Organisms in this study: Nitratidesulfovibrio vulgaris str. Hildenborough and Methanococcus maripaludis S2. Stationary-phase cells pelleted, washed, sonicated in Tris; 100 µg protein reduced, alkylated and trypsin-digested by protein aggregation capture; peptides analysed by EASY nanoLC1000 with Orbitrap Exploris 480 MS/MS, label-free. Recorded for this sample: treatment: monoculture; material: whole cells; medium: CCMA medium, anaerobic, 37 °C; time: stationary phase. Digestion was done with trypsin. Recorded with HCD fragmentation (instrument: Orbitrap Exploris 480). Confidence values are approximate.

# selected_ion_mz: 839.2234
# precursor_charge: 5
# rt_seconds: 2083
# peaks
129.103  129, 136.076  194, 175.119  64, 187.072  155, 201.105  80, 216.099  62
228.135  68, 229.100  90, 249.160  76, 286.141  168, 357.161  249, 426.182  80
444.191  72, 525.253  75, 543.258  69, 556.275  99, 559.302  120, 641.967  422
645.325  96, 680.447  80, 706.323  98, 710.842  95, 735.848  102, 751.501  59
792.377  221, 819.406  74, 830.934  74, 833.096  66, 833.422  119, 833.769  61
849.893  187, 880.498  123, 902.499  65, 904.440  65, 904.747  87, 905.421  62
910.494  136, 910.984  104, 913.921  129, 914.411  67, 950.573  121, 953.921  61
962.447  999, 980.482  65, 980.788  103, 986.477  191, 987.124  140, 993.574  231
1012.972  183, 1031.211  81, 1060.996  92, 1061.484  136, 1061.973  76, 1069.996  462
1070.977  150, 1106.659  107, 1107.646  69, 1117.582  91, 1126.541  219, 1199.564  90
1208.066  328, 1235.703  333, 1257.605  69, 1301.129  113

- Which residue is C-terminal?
  R, arginine.

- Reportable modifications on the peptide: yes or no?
  Nope.

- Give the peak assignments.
  175.119 y1, 559.302 y4, 1117.582 y9, 645.325 y11 2+, 710.842 y12 2+, 792.377 y13 2+, 849.893 y14 2+, 913.921 y15 2+, 962.447 y16 2+, 641.967 y16 3+, 1012.972 y17 2+, 1069.996 y18 2+, 1126.541 y19 2+, 1208.066 y20 2+, 1257.605 y21 2+, 1301.129 y22 2+, 986.477 y25 3+, 187.072 b2, 286.141 b3, 556.275 b6, 880.498 b9, 993.574 b10, 1106.659 b11, 1235.703 b12, 1060.996 y18-H2O 2+, 1061.484 y18-NH3 2+, 1199.564 y20-NH3 2+, 830.934 b16-H2O 2+, 201.105 internal-PM-CO, 216.099 internal-QS, 228.135 internal-IN, 229.100 internal-PM, 357.161 internal-PMQ, 444.191 internal-PMQS, 543.258 internal-PMQSV, 706.323 internal-PMQSVY, 136.076 imm. Y

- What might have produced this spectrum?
  DAVAQAKPVLLEPMQSVYINTPQDYMGDGMKEINNRR (confident, 99%)

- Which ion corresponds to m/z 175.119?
  m/z 175.119 is due to y1, that is, the last residue (R), charge 1+.